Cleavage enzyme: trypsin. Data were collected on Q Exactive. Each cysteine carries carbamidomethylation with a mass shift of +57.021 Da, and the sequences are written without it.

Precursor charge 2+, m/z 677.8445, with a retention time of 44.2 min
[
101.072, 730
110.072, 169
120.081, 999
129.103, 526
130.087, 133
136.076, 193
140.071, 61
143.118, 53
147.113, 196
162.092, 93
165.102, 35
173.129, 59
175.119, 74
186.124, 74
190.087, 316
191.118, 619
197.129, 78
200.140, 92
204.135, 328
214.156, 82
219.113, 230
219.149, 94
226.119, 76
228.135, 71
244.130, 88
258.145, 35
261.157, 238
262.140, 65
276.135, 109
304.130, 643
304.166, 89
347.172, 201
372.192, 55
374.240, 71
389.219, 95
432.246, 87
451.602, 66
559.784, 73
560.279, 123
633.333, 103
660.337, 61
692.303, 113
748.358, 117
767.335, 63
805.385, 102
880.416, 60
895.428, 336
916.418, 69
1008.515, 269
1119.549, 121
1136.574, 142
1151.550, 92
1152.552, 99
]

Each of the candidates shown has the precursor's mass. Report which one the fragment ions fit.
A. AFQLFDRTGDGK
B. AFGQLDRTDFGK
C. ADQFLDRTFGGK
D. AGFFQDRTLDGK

Final answer: A, AFQLFDRTGDGK. In terms of matched b and y ions, the counts are 10 for A, 6 for B, 4 for C and 5 for D.

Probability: 0.99
Annotation:
147.11,y1
204.14,y2
633.33,y6
748.36,y7
895.43,y8
1008.52,y9
1136.57,y10
219.11,b2
347.17,b3
1151.55,b10
129.10,y1-H2O
130.09,y1-NH3
186.12,y2-H2O
1119.55,y10-NH3
559.78,y10-H2O²⁺
560.28,y10-NH3²⁺
191.12,a2
276.14,internal-FQ
389.22,internal-FQL
101.07,imm. Q
120.08,imm. F
1152.55,b10 isotope